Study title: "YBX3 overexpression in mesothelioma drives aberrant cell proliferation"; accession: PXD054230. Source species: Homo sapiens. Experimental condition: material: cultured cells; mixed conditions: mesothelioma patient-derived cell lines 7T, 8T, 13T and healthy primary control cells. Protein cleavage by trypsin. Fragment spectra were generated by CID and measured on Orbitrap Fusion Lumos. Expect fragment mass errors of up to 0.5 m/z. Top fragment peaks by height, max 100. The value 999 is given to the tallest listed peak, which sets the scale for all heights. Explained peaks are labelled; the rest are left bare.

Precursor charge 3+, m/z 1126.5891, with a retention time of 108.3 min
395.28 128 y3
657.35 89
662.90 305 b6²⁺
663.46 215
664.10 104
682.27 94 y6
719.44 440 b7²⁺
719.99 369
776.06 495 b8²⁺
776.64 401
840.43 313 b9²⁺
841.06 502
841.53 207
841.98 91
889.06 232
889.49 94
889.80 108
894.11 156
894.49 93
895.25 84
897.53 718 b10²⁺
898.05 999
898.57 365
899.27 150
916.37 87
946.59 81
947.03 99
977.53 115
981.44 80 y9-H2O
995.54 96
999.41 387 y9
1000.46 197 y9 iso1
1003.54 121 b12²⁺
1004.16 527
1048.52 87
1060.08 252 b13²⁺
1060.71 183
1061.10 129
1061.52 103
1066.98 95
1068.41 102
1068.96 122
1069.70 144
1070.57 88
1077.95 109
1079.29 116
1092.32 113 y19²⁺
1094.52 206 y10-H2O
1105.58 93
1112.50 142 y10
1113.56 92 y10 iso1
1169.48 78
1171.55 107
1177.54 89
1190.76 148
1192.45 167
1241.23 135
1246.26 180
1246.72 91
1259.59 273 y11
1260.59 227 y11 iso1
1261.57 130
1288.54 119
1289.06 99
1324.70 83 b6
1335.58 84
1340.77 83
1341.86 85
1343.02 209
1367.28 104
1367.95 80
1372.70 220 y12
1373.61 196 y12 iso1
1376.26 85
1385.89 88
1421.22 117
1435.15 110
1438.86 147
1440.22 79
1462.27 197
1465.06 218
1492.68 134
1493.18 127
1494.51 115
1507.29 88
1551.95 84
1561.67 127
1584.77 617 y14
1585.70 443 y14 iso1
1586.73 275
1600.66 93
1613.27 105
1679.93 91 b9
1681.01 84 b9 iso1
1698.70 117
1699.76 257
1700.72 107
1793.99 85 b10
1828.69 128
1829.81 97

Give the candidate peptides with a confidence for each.
* [+304.2071]-K[+304.2071]LSEEEILENPDLFLTSEATDYGR, confident

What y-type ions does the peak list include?
y3, y6, y9, y10, y11, y12, y14 and y19.

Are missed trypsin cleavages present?
The number of missed sites is 1: after K1.